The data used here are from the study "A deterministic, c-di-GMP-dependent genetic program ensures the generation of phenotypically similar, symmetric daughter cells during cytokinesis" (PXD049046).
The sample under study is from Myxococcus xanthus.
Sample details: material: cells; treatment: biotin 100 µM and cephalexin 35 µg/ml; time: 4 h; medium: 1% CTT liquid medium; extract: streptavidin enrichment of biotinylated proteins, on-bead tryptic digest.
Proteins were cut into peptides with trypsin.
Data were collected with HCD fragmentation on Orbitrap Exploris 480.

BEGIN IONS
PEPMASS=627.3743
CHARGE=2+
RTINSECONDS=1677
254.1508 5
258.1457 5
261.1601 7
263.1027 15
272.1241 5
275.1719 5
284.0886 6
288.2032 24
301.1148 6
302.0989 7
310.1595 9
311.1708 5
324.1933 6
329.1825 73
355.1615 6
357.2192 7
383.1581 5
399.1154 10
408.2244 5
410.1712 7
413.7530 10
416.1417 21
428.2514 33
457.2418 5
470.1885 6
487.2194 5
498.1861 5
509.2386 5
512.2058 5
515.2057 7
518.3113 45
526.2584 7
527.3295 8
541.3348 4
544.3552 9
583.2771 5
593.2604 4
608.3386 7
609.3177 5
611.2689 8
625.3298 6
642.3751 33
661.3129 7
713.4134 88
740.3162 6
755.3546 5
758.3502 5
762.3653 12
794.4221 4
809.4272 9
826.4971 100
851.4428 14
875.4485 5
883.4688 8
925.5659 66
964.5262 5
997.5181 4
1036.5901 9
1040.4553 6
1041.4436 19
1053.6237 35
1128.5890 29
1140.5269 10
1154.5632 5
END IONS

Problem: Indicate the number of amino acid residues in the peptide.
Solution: Residue count: 9.

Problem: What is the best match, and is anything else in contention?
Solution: SIQVIAK(+226.08)LR (90%)

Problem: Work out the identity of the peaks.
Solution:
- 288.20: y2
- 311.17: b3-H2O
- 329.18: b3
- 413.75: y5++
- 428.25: b4
- 541.33: b5
- 642.38: y3
- 713.41: y4
- 826.50: y5
- 925.57: y6
- 1036.59: y7-NH3
- 1053.62: y7